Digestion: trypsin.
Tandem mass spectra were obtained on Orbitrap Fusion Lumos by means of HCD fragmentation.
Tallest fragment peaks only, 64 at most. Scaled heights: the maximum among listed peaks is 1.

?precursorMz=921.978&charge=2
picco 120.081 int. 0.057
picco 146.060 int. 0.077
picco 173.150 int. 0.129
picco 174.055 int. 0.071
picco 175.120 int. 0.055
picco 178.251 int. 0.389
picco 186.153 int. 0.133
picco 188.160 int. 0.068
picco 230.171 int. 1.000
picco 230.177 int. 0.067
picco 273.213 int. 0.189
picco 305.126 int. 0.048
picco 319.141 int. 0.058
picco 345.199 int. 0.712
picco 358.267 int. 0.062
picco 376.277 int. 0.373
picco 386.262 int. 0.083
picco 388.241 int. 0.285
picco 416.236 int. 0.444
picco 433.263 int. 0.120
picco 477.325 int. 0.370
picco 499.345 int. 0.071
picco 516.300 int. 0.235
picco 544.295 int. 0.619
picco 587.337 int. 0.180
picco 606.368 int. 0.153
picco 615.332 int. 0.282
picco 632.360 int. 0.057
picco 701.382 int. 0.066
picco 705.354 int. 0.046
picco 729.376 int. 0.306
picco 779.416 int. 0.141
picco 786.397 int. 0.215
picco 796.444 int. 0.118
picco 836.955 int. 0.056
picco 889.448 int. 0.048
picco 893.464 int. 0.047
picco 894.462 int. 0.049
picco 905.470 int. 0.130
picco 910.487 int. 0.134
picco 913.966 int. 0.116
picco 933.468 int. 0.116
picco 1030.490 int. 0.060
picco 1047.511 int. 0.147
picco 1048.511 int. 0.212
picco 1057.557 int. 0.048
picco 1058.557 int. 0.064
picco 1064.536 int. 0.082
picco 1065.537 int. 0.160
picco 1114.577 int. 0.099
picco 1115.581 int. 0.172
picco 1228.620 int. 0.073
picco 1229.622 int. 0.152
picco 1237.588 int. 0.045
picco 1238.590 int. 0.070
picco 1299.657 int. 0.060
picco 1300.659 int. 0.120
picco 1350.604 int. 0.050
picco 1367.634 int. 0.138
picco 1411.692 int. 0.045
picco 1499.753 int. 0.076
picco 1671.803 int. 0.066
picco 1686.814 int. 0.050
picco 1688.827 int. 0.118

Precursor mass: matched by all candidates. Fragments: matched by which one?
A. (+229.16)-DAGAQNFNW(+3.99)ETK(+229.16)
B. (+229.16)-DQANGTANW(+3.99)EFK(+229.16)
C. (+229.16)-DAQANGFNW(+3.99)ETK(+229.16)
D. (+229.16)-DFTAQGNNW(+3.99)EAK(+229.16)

Candidate C.

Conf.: 0.90
Peak labels: 120.081 imm F | 230.171 cleaved tag | 305.126 internal NW(+3.99) | 319.141 internal NGF | 345.199 b1 | 358.267 y1-18 | 376.277 y1 | 388.241 a2 | 416.236 b2 | 477.325 y2 | 516.300 a3 | 544.295 b3 | 587.337 a4 | 606.368 y3 | 615.332 b4 | 701.382 a5 | 705.354 y10-18^2 | 729.376 b5 | 779.416 y4-17 | 786.397 b6 | 796.444 y4 | 893.464 y5-17 | 894.462 y5-17 13C | 905.470 a7 | 910.487 y5 | 933.468 b7 | 1030.490 b8-17 | 1047.511 b8 | 1057.557 y6 | 1114.577 y7 | 1228.620 y8 | 1237.588 b9 | 1299.657 y9